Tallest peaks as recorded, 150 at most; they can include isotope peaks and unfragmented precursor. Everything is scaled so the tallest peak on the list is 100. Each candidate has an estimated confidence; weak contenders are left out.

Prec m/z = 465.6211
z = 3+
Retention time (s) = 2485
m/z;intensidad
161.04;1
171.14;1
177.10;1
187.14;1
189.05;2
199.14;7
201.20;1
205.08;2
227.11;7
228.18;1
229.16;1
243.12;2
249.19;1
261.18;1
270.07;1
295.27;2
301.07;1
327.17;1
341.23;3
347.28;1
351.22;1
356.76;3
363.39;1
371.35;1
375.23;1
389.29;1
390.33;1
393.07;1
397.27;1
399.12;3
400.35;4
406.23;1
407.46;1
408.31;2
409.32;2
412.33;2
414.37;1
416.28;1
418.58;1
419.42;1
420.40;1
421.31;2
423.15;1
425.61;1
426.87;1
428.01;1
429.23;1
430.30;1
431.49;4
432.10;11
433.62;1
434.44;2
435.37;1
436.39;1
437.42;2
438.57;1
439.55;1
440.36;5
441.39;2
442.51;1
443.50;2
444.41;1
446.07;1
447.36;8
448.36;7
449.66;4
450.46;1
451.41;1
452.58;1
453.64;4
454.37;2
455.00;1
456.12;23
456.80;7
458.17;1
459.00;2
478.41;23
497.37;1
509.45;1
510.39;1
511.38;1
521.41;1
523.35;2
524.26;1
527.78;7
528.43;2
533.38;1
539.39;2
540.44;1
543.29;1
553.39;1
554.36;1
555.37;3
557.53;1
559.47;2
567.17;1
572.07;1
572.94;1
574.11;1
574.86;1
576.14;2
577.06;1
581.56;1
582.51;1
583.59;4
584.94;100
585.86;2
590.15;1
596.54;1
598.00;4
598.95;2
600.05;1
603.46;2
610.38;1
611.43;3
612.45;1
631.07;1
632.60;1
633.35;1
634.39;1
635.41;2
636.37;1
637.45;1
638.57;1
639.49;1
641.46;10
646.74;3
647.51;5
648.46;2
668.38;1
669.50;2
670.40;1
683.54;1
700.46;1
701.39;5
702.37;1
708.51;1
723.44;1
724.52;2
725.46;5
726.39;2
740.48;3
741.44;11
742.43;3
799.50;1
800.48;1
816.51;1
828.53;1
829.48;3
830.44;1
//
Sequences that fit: {"IINVGVSGPGVVKR": 0.99}
Modified residues: none; Error: +0.7 ppm; Explained intensity: 40%; Cleavages seen: 7 of 13; Protein match: UPF0210 protein CD630_26260 (CD630_26260, Q182V9); Position in protein: 212-225; Organism: Clostridioides difficile
Assignments:
y12^2 584.94
y10^2 478.41
y13^2 641.46
a2 199.14
y11^2 527.78
b2 227.11
b4 440.36
y8^2 400.35
b8 740.48
y7^2 356.76
b3 341.23
b4 isotope 441.39

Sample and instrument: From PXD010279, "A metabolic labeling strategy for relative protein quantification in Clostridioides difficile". Material from Clostridioides difficile 630 was analysed. Proteins were cut into peptides with trypsin. Precursors were fragmented using CID; instrument: LTQ Orbitrap Velos. Low-resolution MS/MS; allow 0.5 m/z on fragment masses.